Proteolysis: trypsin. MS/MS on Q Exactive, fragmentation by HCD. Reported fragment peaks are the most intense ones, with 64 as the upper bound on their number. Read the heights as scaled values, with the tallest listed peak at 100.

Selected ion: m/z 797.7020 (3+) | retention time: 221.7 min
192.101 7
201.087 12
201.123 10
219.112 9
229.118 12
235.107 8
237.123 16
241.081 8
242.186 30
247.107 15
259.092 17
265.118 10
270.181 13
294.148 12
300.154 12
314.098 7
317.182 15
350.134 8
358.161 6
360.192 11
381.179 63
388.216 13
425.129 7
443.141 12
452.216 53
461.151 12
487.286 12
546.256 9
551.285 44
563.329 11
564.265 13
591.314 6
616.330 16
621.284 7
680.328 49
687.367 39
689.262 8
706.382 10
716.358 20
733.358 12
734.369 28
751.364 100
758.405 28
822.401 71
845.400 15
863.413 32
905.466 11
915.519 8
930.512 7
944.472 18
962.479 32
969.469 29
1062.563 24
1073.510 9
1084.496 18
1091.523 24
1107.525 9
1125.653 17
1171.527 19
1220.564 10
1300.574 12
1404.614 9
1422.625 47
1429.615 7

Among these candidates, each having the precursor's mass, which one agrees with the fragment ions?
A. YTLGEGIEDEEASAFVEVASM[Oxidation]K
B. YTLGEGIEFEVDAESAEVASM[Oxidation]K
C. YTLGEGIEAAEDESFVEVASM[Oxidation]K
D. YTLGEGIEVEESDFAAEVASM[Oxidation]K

Option D: YTLGEGIEVEESDFAAEVASM[Oxidation]K. Matches (b and y ions) = 10 for A, 11 for B, 10 for C and 21 for D.

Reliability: 0.99
Explained peaks: y7 = 751.364; y8 = 822.401; y3 = 381.179; y4 = 452.216; y6 = 680.328; b13 = 1422.625; y5 = 551.285; y7-CH4SO = 687.367; b8 = 863.413; b9 = 962.479; y9 = 969.469; b7 = 734.369; y8-CH4SO = 758.405; b10 = 1091.523; b7-H2O = 716.358; y11 = 1171.527; y10 = 1084.496; b9-H2O = 944.472; int EE = 259.092; a2 = 237.123; y6-CH4SO = 616.330; y3-CH4SO = 317.182; b2-H2O = 247.107; b8-H2O = 845.400; y4-CH4SO = 388.216; b5 = 564.265; y5-CH4SO = 487.286; y2 = 294.148; y12 = 1300.574; int EV = 229.118; int LGE = 300.154; y7-H2O = 733.358; int EESD = 461.151; int AE = 201.087; b3-H2O = 360.192; y9-CH4SO = 905.466; b11 = 1220.564; b2 = 265.118; int EV-CO = 201.123; b13-H2O = 1404.614; b10-H2O = 1073.510; y11-CH4SO = 1107.525; int FA = 219.112; b5-H2O = 546.256; int EE-H2O = 241.081; int SDF = 350.134; y13 = 1429.615; b6 = 621.284; int EVE = 358.161